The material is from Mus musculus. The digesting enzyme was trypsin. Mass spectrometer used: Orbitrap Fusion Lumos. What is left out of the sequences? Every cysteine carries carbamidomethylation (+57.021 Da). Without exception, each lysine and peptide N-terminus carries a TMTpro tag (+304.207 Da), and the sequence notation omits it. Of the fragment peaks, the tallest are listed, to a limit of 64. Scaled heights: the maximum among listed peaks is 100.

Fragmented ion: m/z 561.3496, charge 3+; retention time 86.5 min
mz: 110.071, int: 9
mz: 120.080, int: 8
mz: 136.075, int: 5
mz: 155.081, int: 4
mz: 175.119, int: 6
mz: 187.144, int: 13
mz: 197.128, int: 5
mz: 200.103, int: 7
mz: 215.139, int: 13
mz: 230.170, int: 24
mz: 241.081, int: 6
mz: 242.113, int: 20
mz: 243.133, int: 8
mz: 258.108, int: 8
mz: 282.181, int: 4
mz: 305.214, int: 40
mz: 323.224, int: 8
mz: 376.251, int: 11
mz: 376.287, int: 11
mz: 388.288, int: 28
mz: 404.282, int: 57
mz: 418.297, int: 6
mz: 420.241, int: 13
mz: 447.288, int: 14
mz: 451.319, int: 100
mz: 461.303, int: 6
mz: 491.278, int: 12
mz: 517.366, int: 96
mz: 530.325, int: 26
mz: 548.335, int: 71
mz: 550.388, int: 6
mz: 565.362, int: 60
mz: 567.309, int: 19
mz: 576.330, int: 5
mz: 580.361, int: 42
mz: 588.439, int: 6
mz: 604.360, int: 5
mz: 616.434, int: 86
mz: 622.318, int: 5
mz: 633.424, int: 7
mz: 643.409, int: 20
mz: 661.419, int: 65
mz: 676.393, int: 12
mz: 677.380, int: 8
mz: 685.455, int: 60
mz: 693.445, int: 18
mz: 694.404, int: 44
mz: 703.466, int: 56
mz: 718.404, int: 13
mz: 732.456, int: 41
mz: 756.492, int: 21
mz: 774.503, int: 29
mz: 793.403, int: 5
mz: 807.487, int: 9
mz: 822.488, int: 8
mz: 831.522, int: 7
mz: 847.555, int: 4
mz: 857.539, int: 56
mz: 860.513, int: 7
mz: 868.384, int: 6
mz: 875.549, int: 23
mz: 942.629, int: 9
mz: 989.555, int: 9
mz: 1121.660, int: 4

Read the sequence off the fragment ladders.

In neutral form, the 3+ precursor at m/z 561.3496 has a mass of 1681.027 Da.

y ions: C-terminus first, starting mass water plus a proton (19.018):
y1 451.319: +432.301 = K(+304.21)
y2 565.362: +114.043 = N
y3 694.404: +129.042 = E
y4 807.487: +113.083 = L/I
Step from the last y ion to MH+: 874.55 = an unresolved gap

b ions in order from the N-terminus, measured from a proton (1.007):
b1 404.282: +403.275 = V with the terminal +304.21
b2 517.366: +113.084 = L/I
b3 616.434: +99.068 = V
b4 703.466: +87.032 = S
b5 774.503: +71.037 = A
b6 875.549: +101.046 = T

The spectrum matches VLVSATLENK, whose calculated mass is 1681.027 Da. Note that the steps do not separate L from I.

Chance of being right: 99%
Ion assignments: int(TL-CO) at 187.144, int(TL-H2O) at 197.128, int(TL) at 215.139, int(LE) at 243.133, tag ion at 305.214, a_1 at 376.287, b_1 at 404.282, y_1 at 451.319, b_2 at 517.366, y_2-NH3 at 548.335, y_2 at 565.362, a_3 at 588.439, b_3 at 616.434, y_3-H2O at 676.393, y_3-NH3 at 677.380, b_4-H2O at 685.455, y_3 at 694.404, b_4 at 703.466, b_5-H2O at 756.492, b_5 at 774.503, y_4 at 807.487, a_6 at 847.555, b_6-H2O at 857.539, b_6 at 875.549
Further peaks fit a co-eluting peptide: AATLAQELEK, charge 3, m/z 561.34; its peaks: b_2 at 447.288, y_2 at 580.361, b_4 at 661.419, y_3 at 693.445, b_5 at 732.456, y_4 at 822.488, b_6 at 860.513, b_7 at 989.555